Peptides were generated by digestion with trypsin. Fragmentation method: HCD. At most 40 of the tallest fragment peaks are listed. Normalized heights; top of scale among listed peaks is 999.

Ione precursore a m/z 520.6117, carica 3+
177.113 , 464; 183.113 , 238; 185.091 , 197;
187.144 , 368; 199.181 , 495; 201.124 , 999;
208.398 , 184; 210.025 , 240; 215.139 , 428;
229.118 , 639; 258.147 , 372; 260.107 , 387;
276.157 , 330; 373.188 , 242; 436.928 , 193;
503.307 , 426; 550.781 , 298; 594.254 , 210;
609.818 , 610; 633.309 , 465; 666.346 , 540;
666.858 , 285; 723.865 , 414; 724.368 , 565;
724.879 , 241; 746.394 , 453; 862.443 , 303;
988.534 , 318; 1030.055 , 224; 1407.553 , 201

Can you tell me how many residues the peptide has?
13 residues in total.

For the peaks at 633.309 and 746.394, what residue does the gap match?
Gap 113.085: leucine or isoleucine (L/I), residue mass 113.084.

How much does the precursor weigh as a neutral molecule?
Taking the proton mass 1.00728 off the m/z and then multiplying by 3 gives 1558.813 Da.

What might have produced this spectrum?
LDLTENKIDIEEK, 99%

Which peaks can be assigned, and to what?
201.12 a2, 229.12 b2, 609.82 y10 2+, 724.37 y12 2+ iso1, 666.35 y11 2+, 633.31 y5, 746.39 y6, 215.14 internal-LT, 723.87 y12 2+, 258.15 y2-H2O, 187.14 internal-LT-CO, 276.16 y2, 988.53 y8, 550.78 y9-NH3 2+

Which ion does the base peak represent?
Ion: a2. m/z: 201.124. Corresponds to the first 2 residues (LD), charge 1+, minus CO.

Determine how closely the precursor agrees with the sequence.
The m/z calculates to 520.6103, so the error is +2.7 ppm.

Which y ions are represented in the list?
y2, y5, y6, y8, y10, y11 and y12.

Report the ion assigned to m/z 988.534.
m/z 988.534 is identified as y8, representing the last 8 residues (NKIDIEEK), charge 1+.